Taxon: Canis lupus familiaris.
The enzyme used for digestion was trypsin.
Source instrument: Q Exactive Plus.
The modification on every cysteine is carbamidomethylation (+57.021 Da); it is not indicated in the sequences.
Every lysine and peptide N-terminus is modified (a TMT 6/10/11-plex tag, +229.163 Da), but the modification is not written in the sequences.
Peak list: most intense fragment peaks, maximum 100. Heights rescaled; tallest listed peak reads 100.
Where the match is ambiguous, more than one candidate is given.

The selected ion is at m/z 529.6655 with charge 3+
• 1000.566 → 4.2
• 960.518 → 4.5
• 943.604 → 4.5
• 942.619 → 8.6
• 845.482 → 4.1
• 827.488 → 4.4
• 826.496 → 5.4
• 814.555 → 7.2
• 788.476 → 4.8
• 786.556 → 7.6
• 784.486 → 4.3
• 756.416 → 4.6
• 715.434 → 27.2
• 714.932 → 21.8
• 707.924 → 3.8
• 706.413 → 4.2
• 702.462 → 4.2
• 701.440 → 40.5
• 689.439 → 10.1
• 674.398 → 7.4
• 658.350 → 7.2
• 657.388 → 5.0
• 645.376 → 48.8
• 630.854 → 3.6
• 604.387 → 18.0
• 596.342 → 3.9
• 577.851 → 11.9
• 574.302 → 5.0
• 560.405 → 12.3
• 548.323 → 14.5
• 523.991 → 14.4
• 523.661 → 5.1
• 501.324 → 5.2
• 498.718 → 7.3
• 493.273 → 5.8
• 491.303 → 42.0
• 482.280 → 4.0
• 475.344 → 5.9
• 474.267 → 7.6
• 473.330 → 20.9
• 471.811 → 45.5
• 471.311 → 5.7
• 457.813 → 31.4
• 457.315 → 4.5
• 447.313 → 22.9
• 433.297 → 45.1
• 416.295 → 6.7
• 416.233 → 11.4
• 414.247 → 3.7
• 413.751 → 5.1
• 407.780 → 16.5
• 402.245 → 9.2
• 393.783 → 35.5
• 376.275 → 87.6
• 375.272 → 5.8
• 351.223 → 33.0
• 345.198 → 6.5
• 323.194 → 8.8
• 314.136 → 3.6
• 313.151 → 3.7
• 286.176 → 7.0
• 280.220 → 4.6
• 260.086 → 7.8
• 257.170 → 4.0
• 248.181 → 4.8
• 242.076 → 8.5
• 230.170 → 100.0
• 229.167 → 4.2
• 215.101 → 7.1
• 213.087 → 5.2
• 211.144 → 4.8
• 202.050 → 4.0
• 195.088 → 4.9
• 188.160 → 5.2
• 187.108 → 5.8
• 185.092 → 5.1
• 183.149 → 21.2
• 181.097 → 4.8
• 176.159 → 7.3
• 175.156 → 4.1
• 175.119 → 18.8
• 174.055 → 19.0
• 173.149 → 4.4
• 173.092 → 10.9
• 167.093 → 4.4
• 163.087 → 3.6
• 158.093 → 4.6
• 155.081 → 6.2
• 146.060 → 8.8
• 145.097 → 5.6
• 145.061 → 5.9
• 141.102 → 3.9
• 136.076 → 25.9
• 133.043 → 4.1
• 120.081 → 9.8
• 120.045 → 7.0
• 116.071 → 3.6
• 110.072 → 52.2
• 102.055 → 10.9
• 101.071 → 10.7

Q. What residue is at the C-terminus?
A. It is lysine (K).

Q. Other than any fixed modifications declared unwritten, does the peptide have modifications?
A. Yes: deamidation on N7.

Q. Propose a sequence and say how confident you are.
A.
1. KGGLQPN(deam)GK (0.99)

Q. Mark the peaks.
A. Q immonium (101.07), cleaved tag (230.17), y4++ (323.19), y1 (376.28), b4++ (407.78), y2 (433.30), b5++ (471.81), precursor-H2O+++ (523.66), precursor-NH3+++ (523.99), y3 (548.32), b7++ (577.85), y4 (645.38), y5-NH3 (756.42), a4 (786.56), b4 (814.56), b5 (942.62), y8 (1000.57)

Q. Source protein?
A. Ceruloplasmin (CP, A0A8C0S5L9), residues 562 to 570; the same sequence is also encoded elsewhere (other genes: 1).

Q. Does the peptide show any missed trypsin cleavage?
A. Total missed: 1 (after K1).

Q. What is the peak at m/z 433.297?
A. The signal at m/z 433.297 corresponds to y2, namely the last 2 residues (GK), charge 1+.

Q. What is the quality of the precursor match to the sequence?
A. By calculation the m/z is 529.6660, which means an error of -0.9 ppm.